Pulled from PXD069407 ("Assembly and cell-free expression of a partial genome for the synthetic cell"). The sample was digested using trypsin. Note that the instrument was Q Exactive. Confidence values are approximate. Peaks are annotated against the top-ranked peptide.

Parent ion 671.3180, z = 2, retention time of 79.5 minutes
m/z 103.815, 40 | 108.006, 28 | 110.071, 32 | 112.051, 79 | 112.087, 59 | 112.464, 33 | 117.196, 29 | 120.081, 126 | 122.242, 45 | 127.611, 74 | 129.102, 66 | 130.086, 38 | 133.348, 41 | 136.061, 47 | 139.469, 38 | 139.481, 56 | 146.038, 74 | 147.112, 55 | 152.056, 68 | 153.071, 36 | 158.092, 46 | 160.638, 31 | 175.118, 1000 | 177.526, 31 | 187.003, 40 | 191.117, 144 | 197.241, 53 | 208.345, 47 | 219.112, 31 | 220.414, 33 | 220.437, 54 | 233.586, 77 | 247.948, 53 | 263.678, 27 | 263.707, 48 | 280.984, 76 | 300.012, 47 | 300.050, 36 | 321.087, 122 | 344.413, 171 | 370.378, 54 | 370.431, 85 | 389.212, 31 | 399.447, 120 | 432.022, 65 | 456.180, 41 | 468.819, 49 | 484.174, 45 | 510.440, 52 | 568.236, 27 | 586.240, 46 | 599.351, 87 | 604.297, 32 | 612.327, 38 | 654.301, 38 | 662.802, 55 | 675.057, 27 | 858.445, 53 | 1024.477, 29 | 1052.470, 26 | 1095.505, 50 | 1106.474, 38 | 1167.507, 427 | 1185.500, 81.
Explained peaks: 175.12 y1; 389.21 y3; 599.35 y5; 858.45 y7; 219.11 b2; 484.17 b4; 1052.47 b9; 1167.51 b10; 158.09 y1-NH3; 1106.47 y9-NH3; 191.12 a2; 456.18 a4; 1024.48 a9; 662.80 prec-NH3^2; 112.09 immonium R-NH3; 120.08 immonium F
Ranked matches:
1) AFNEMQPIVDR plus a sodium ion in place of a proton (+21.982 Da), site not determined (90%)
Protein: Small ribosomal subunit protein bS20 (rpsT, P0A7U9) | Residues: 50-60 | Observed mass: 1340.621 Da